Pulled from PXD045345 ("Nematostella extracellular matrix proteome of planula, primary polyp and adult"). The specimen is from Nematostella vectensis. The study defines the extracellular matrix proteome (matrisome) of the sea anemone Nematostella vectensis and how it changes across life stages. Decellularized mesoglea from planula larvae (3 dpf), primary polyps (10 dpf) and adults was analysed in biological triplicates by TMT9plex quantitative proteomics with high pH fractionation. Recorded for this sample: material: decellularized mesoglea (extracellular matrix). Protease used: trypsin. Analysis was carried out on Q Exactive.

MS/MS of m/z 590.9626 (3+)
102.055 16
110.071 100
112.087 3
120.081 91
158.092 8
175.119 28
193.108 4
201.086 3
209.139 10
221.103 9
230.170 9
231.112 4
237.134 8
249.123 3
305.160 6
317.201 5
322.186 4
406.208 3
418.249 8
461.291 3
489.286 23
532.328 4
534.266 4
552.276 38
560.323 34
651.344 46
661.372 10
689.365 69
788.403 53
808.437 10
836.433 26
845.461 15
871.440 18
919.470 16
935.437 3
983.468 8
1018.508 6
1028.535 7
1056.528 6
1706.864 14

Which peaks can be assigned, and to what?
Imm-H 110.071, Imm-F 120.081, b(5) 689.365, y(6) 788.403, y(5) 651.344, y(4) 552.276, b(4) 560.323, y(1) 175.119, b(6) 836.433, b(3) 489.286, y(7)-CH4SO 871.440, b(7)-CH4SO 919.470, Imm-E 102.055, int HV-CO 209.139, a(5) 661.372, a(6) 808.437, intact tag 230.170, y(1)-NH3 158.092, b(7) 983.468, int HV 237.134, b(2) 418.249, y(8)-CH4SO 1018.508, y(2)-NH3 305.160, b(8)-CH4SO 1056.528, b(1) 317.201, y(2) 322.186, int TF-H2O 231.112, y(4)-H2O 534.266, a(4) 532.328, Imm-R-NH3 112.087, int AE 201.086, y(3)-NH3 406.208, a(3) 461.291, int TF 249.123, y(7) 935.437

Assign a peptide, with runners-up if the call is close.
{"[TMT6plex]-STAAEFM[Oxidation]HVETFR": "confident"}